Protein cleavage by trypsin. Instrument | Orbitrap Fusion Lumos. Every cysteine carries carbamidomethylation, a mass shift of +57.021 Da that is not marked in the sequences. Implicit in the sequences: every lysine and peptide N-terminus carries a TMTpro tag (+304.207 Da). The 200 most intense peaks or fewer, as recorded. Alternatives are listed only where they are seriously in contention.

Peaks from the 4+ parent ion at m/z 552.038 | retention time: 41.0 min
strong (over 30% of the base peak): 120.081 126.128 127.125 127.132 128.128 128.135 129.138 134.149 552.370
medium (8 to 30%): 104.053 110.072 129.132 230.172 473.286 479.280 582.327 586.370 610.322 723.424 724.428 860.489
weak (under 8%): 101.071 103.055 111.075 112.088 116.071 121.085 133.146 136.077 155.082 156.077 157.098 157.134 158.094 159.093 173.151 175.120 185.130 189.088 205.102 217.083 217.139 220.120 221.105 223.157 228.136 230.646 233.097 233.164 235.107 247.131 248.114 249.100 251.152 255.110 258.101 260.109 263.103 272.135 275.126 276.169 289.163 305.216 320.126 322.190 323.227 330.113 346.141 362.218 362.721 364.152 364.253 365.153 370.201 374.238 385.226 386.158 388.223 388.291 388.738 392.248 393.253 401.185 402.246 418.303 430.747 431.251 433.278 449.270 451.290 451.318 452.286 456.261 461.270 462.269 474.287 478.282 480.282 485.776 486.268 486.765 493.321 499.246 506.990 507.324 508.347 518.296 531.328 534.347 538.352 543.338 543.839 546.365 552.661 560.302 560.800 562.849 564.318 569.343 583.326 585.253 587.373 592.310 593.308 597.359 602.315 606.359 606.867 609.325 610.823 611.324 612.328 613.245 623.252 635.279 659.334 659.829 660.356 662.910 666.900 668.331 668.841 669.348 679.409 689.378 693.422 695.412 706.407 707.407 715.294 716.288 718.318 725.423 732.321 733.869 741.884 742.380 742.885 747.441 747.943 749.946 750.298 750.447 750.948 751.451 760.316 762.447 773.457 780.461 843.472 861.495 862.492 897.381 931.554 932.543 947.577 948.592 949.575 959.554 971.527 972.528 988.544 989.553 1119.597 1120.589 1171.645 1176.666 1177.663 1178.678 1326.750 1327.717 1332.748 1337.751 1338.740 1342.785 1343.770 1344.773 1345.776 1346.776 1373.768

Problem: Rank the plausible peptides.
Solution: SSMLFDTMQHHLALNR (99%)

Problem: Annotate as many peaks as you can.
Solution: [(120.081, "Imm-F"), (127.132, "reporter"), (134.149, "reporter"), (128.128, "reporter"), (126.128, "reporter"), (129.138, "reporter"), (127.125, "reporter"), (128.135, "reporter"), (610.322, "b3"), (723.424, "y6"), (129.132, "reporter"), (479.280, "b2"), (110.072, "Imm-H"), (586.370, "y5"), (104.053, "Imm-M"), (860.489, "y7"), (582.327, "a3"), (473.286, "y4"), (724.428, "y6 isotope"), (611.324, "b3 isotope"), (461.270, "b2-H2O"), (175.120, "y1"), (392.248, "b1"), (861.495, "y7 isotope"), (305.216, "cleaved tag"), (988.544, "y8"), (263.103, "FD internal"), (587.373, "y5 isotope"), (480.282, "b2 isotope"), (592.310, "b3-H2O"), (430.747, "y7 2+"), (364.152, "FDT internal"), (121.085, "Imm-F isotope"), (451.290, "a2"), (402.246, "y3"), (101.071, "Imm-Q"), (362.218, "y6 2+"), (251.152, "HL internal"), (706.407, "y6-NH3"), (668.331, "y11 2+"), (275.126, "HH internal"), (474.287, "y4 isotope"), (272.135, "y2-NH3"), (971.527, "y8-NH3"), (989.553, "y8 isotope"), (289.163, "y2"), (583.326, "a3 isotope"), (346.141, "FDT-H2O internal"), (133.146, "reporter"), (235.107, "FD-CO internal"), (223.157, "HL-CO internal"), (486.268, "y8-NH3 2+"), (217.083, "DT internal"), (431.251, "y7 2+ isotope"), (189.088, "DT-CO internal"), (158.094, "y1-NH3"), (612.328, "b3 2nd isotope"), (362.721, "y6 2+ isotope"), (560.302, "y9 2+"), (260.109, "MQ internal"), (862.492, "y7 2nd isotope"), (112.088, "Imm-R-NH3"), (569.343, "y5-NH3"), (205.102, "TM-CO internal"), (365.153, "FDT internal isotope"), (1119.597, "y9"), (659.334, "y11-H2O 2+"), (364.253, "a1"), (185.130, "LA internal"), (322.190, "HLA internal"), (456.261, "y4-NH3"), (111.075, "Imm-H isotope"), (233.097, "TM internal"), (593.308, "b3-H2O isotope"), (707.407, "y6-NH3 isotope"), (157.134, "LA-CO internal"), (462.269, "b2-H2O isotope"), (247.131, "HH-CO internal"), (972.528, "y8-NH3 isotope"), (393.253, "b1 isotope"), (385.226, "y3-NH3"), (602.315, "y10-NH3 2+"), (228.136, "LN internal"), (560.800, "y9 2+ isotope")]

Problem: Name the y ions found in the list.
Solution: y1, y2, y3, y4, y5, y6, y7, y8, y9 and y11.

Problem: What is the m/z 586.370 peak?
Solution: The peak at m/z 586.370 is assigned to y5, which represents the last 5 residues (LALNR), charge 1+.

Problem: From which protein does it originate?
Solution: Microtubule-associated protein 1B (Map1b, P14873), residues 1830 to 1845.

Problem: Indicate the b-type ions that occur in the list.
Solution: b1, b2 and b3.